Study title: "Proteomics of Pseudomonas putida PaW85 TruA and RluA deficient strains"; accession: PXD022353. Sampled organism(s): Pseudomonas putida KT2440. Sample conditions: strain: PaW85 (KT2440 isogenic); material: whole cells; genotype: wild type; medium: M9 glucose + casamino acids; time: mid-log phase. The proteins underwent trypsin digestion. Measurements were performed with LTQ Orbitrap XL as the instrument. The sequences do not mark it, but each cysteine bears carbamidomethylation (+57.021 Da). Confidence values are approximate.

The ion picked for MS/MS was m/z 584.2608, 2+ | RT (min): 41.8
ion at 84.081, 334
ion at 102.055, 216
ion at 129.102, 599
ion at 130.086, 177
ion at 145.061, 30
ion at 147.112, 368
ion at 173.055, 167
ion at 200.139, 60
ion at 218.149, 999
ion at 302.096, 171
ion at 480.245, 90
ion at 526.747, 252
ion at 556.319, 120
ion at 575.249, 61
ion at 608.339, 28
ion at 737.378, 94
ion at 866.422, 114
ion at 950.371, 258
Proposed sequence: DGEEEKFDAK
Conf.: near certain
Elemental formula: C49H74N12O21 | Monoisotopic mass: 1166.5091 Da | Precursor mass error: -1.8 ppm | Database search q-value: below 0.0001 | Protein's organism: Pseudomonas putida | Neutral mass: 1166.507 Da
Interpreted peaks: y2 at 218.149, y1-H2O at 129.102, y1 at 147.112, imm(K-NH3) at 84.081, b8 at 950.371, y9²⁺ at 526.747, imm(E) at 102.055, y1-NH3 at 130.086, b3 at 302.096, b2 at 173.055, y7 at 866.422, y6 at 737.378, y4 at 480.245, precursor-H2O²⁺ at 575.249, y2-H2O at 200.139, a2 at 145.061, y5 at 608.339